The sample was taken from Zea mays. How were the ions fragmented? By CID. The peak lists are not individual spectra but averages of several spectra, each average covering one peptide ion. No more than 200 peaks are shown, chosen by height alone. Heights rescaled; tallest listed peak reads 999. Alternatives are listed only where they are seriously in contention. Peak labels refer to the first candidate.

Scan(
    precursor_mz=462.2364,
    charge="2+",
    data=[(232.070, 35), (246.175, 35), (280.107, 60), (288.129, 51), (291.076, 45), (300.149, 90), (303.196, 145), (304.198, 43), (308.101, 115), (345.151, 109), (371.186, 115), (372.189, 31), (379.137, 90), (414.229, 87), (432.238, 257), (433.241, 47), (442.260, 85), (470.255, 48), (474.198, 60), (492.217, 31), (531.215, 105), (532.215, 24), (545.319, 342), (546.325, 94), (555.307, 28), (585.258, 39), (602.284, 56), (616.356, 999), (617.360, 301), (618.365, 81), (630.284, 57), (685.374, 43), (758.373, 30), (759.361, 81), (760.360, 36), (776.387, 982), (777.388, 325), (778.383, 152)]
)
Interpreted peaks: 616.356 = y6, 776.387 = y7, 545.319 = y5, 777.388 = y7 isotope, 617.360 = y6 isotope, 432.238 = y4, 778.383 = y7 2nd isotope, 303.196 = y3, 308.101 = b2, 371.186 = ALEG internal, 345.151 = C(cam)AL internal, 546.325 = y5 isotope, 300.149 = LEG internal, 379.137 = b3, 414.229 = y4-H2O, 618.365 = y6 2nd isotope, 474.198 = C(cam)ALE internal, 280.107 = a2, 433.241 = y4 isotope, 304.198 = y3 isotope, 246.175 = y2, 232.070 = C(cam)A internal, 492.217 = b4, 372.189 = ALEG internal isotope, 758.373 = y7-H2O
Interpretation: FC(cam)ALEGVK
Conf.: 99%
Modifications: carbamidomethylation on C2
Formula: C41H66N10O12S
Cleavages seen: 6 of 7
Order not shown by the fragments: V7-K8